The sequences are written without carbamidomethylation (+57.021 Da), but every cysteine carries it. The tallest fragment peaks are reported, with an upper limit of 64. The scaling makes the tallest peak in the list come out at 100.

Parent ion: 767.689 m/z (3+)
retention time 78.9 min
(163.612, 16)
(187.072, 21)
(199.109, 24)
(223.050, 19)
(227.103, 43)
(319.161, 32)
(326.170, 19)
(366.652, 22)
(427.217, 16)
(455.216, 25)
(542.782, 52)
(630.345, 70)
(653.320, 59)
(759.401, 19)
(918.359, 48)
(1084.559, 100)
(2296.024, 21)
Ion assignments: 319.16 -> y3 +N(deam)GK; 630.35 -> y6 +PTI; 759.40 -> y7 +E; 1084.56 -> y10 +PEV; 542.78 -> y10^2+; 918.36 -> b9; 187.07 -> int GE; 199.11 -> int PT; 227.10 -> int EP; 326.17 -> int PEV; 427.22 -> int VEPT; 455.22 -> int EPEV; 653.32 -> int PEVEPT
Proposed peptides:
1. M(ox)ENGGLNGELGEPEVEPTIN(deam)GK: tentative
Precursor neutral mass: 2300.045 Da

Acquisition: Species listed for the study: Ramazzottius varieornatus and Hypsibius exemplaris. Sample details: material: storage cells; treatment: starved 48 h. The protein sample was treated with trypsin for digestion. Spectra were recorded on Orbitrap Exploris 480 using HCD fragmentation.